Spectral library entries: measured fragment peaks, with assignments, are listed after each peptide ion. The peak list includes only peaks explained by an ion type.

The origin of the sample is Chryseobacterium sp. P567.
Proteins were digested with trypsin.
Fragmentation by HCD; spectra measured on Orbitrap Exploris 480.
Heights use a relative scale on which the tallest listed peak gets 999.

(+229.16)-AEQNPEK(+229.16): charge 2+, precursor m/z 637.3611
230.170 812 whole tag
273.212 191 a1
301.207 242 b1
376.276 488 y1
402.255 109 a2
430.250 414 b2
487.311 25 y2-H2O
505.318 80 y2
530.314 88 a3
558.309 325 b3
602.371 999 y3
628.358 131 precursor-H2O^2
628.850 356 precursor-NH3^2
644.357 165 a4
672.351 667 b4
699.387 84 y4-NH3
716.414 309 y4
769.403 47 b5
827.447 30 y5-NH3
844.470 138 y5
870.450 59 a6
898.447 177 b6
955.503 57 y6-H2O
973.515 171 y6
ID confidence: 99%

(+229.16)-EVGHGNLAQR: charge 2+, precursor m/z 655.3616
110.071 178 imm. H
158.092 211 y1-NH3
175.119 660 y1
230.170 824 whole tag
286.151 176 y2-NH3
303.176 109 y2
331.218 413 a1
355.195 286 b5^2
357.188 119 y3-NH3
359.213 999 b1
398.219 322 y7^2
412.217 972 b6^2
430.285 191 a2
458.280 325 b2
468.758 602 b7^2
504.277 320 b8^2
515.303 185 b3
568.307 200 b9^2
624.363 187 a4
646.357 305 precursor-H2O^2
646.850 409 precursor-NH3^2
652.359 235 b4
658.363 355 y6
709.383 175 b5
795.422 323 y7
823.423 304 b6
852.443 698 y8
908.520 169 a7
936.510 188 b7
951.510 870 y9
1007.550 221 b8
ID confidence: 99%

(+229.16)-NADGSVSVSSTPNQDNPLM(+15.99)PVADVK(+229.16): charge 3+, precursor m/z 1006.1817
169.133 51 internal PV-CO
183.149 63 internal PL-CO
197.128 28 internal PV
211.144 87 internal PL
212.103 82 internal PN
230.170 86 whole tag
340.161 66 internal PNQ
344.213 34 b1
358.137 23 internal NQD
358.179 161 internal PLM(+15.99)
376.276 183 y1
383.193 32 internal PVAD
415.251 28 b2
429.269 49 y6^2
455.189 114 internal PNQD
470.786 22 y7-CH4SO^2
475.344 299 y2
502.785 38 y7^2
530.277 168 b3
569.231 125 internal PNQDN
575.855 27 y9-CH4SO^2
587.298 28 b4
590.371 149 y3
607.855 42 y9^2
661.408 247 y4
666.281 21 internal PNQDNP
674.330 129 b5
745.402 49 a6
755.388 26 b6-H2O
760.476 55 y5
773.398 195 b6
842.419 85 b7-H2O
857.528 999 y6
860.428 178 b7
931.504 35 a8
940.565 133 y7-CH4SO
959.498 185 b8
984.851 31 precursor-CH4SO^3
1004.563 93 y7
1028.520 40 b9-H2O
1046.530 133 b9
1053.650 30 y8-CH4SO
1115.550 74 b10-H2O
1133.563 97 b10
1150.701 114 y9-CH4SO
1206.613 45 y21-H2O^2
1214.701 88 y9
1216.596 140 b11-H2O
1234.610 192 b11
1688.787 23 b15
1802.840 33 b16
ID confidence: 99%

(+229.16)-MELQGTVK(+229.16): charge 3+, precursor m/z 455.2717
230.170 383 whole tag
308.205 41 y4-H2O^2
333.216 29 a1
361.211 145 b1
376.276 999 y1
462.258 119 a2
475.344 306 y2
490.254 838 b2
575.342 94 a3
576.393 70 y3
585.328 33 b3-H2O
603.338 411 b3
615.402 172 y4-H2O
633.413 204 y4
703.399 46 a4
731.391 84 b4
771.392 31 b5-NH3
788.416 78 b5
871.455 30 b6-H2O
ID confidence: 99%